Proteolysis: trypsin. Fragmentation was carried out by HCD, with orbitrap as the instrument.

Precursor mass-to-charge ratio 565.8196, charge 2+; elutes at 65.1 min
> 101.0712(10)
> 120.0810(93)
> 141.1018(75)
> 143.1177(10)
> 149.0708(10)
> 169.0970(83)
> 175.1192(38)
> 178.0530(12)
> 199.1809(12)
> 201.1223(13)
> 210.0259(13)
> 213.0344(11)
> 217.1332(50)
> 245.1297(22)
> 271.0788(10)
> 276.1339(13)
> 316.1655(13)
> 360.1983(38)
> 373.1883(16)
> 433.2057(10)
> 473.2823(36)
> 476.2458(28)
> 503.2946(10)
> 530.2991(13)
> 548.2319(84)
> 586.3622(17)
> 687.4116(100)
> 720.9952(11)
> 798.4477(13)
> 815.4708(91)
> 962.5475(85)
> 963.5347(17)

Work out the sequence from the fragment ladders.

For precursor m/z 565.8196 and charge 2+: neutral mass 1129.625 Da.

y ions read from the C-terminal end; the starting point is water plus a proton (19.018):
y1 175.1192: +156.1014 = R
y3 360.1983: +185.0791 = a gap that could be A + N, or G + Q
y4 473.2823: +113.0840 = L/I
y5 586.3622: +113.0799 = L/I
y6 687.4116: +101.0494 = T
y7 815.4708: +128.0592 = Q
y8 962.5475: +147.0767 = F
Mass difference, last y ion to MH+: 168.08 = a gap that could be A + P

From the N-terminus, the b series, with one proton (1.007) as its origin:
b2 169.0970: +168.0897 = a gap that could be A + P
b3 316.1655: +147.0685 = F

That gives [168.0897 Da]FQTLL[185.0791 Da]R; these steps do not settle the rest. Read L as L or I.

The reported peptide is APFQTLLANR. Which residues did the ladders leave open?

AP weighs 168.090, for the gap of 168.0897.
AN weighs 185.080, for the gap of 185.0791.
Calculated mass 1129.624 Da; observed 1129.625 Da.

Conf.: secure
What each peak is: 101.0712 Q immonium; 120.0810 F immonium; 141.1018 a2+; 169.0970 b2+; 175.1192 y1+; 217.1332 internal PF-CO; 245.1297 internal PF; 276.1339 internal FQ; 316.1655 b3+; 360.1983 y3+; 373.1883 internal PFQ; 473.2823 y4+; 530.2991 y9++; 586.3622 y5+; 687.4116 y6+; 798.4477 y7-NH3+; 815.4708 y7+; 962.5475 y8+